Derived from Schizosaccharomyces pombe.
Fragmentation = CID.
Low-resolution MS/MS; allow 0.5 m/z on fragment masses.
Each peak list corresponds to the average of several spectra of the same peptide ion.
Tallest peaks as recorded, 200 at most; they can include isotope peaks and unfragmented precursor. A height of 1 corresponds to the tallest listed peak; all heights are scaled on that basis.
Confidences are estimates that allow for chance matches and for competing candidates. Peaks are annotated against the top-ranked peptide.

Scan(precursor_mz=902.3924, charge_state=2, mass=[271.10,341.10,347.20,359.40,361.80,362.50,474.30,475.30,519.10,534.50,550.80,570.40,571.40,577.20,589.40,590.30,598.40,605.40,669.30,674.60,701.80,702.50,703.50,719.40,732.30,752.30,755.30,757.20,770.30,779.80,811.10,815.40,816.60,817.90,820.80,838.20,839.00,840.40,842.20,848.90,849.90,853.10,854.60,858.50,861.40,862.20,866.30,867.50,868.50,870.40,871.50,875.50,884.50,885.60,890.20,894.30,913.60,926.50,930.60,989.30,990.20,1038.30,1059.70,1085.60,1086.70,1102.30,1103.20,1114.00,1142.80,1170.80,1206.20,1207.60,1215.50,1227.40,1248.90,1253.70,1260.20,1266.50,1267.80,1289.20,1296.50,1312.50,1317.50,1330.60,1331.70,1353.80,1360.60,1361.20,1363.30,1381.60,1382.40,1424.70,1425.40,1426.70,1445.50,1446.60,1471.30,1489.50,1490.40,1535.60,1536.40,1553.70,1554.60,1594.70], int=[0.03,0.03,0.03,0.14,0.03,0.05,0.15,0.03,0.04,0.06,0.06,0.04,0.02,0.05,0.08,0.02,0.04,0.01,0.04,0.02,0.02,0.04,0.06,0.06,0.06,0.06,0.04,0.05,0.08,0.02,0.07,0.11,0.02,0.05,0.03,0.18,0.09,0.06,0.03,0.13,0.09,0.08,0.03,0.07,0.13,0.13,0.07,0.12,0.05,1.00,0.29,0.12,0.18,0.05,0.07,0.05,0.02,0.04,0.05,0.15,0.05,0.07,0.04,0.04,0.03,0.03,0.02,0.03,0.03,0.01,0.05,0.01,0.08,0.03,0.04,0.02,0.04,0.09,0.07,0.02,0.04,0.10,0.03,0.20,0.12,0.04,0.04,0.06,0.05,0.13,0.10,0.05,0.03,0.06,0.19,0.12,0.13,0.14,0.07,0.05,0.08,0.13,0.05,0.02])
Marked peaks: 359.40 = y3 +PDK | 474.30 = y4 +D | 589.40 = y5 +D | 702.50 = y6 +L | 815.40 = y7 +L | 930.60 = y8 +D | 1424.70 = y12 | 1553.70 = y13 +E | 598.40 = b5 | 989.30 = b8 +M[+15.9949]ED | 1215.50 = b10 +LL | 1330.60 = b11 +D | 1445.50 = b12 +D | 1535.60 = y13-18 | 1312.50 = b11-18 | 570.40 = a5 | 475.30 = y4 M+1 | 590.30 = y5 M+1 | 816.60 = y7 M+1 | 990.20 = b8 M+1 | 1331.70 = b11 M+1 | 1446.60 = b12 M+1 | 1554.60 = y13 M+1
Candidates:
- HLEAM[+15.9949]M[+15.9949]EDLLDDPDK: near certain, 99%
Calculated monoisotopic mass: 1802.7703 Da; From protein: Uncharacterized ABC transporter ATP-binding protein C825.01 (SPCC825.01, Q9USH9); Protein's organism: Schizosaccharomyces pombe